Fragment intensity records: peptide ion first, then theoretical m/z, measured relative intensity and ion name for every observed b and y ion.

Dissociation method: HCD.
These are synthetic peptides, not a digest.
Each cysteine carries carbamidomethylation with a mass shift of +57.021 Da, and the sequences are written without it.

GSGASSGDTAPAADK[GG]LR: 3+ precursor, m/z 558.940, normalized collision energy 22
442.751:999 (y7++)
701.850:769 (y13++)
884.495:480 (y7)
765.879:370 (y15++)
658.334:300 (y12++)
273.119:220 (b4)
614.818:210 (y11++)
737.368:160 (y14++)
716.405:130 (y5)
645.368:120 (y4)
145.061:110 (b2)
791.317:110 (b10)
360.151:80 (b5)
787.442:80 (y6)
478.270:60 (y8++)
358.706:50 (y5++)
202.082:40 (b3)
288.203:40 (y2)
530.341:40 (y3)
586.307:40 (y10++)
720.279:40 (b9)
955.532:40 (y8)
175.119:30 (y1)
447.183:30 (b6)
528.793:30 (y9++)
619.232:20 (b8)
959.406:20 (b12)
1056.580:20 (y9)
323.188:10 (y4++)

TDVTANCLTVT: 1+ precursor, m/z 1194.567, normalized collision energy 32
762.309:999 (b7)
316.150:549 (b3)
602.278:490 (b6)
417.198:410 (b4)
488.235:380 (b5)
217.082:330 (b2)

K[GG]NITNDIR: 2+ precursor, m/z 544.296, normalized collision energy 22
288.203:999 (y2)
800.390:539 (b6)
618.321:390 (y5)
731.405:280 (y6)
470.272:260 (b3)
357.188:150 (b2)
175.119:120 (y1)
517.273:110 (y4)
845.448:80 (y7)
571.320:60 (b4)
913.474:50 (b7)
403.230:40 (y3)
685.363:20 (b5)

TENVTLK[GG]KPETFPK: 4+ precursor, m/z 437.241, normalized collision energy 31
244.166:999 (y2)
718.377:929 (y6)
601.351:889 (y9++)
651.874:869 (y10++)
544.809:799 (y8++)
231.098:649 (b2)
345.140:559 (b3)
846.472:490 (y7)
701.409:300 (y11++)
444.209:260 (b4)
492.282:200 (y4)
147.113:190 (y1)
423.740:190 (y7++)
359.692:180 (y6++)
391.234:160 (y3)
621.324:80 (y5)
1088.610:60 (y8)
563.317:30 (b9++)

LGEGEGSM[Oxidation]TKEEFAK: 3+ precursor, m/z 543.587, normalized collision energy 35
758.335:999 (y14++)
665.303:879 (y12++)
171.113:709 (b2)
572.271:659 (y10++)
147.113:569 (y1)
218.150:480 (y2)
852.446:390 (y7)
365.218:380 (y3)
623.304:300 (y5)
494.261:280 (y4)
729.824:250 (y13++)
1143.535:240 (y10)
751.398:220 (y6)
543.760:180 (y9++)
500.244:140 (y8++)
636.792:130 (y11++)
999.482:110 (y8)
300.155:80 (b3)
1086.514:80 (y9)
1329.599:30 (y12)
426.727:20 (y7++)

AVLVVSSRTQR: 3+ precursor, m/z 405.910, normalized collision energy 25
523.309:999 (y9++)
466.767:280 (y8++)
417.233:210 (y7++)
171.113:100 (b2)
367.699:30 (y6++)
572.844:30 (y10++)
284.197:20 (b3)
175.119:10 (y1)

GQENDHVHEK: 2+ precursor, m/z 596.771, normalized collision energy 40
413.214:999 (y3)
186.087:729 (b2)
147.113:370 (y1)
276.155:300 (y2)
649.342:260 (y5)
512.283:250 (y4)
1007.454:250 (y8)
764.369:210 (y6)
681.259:200 (b6)
878.411:190 (y7)
780.327:140 (b7)
315.130:50 (b3)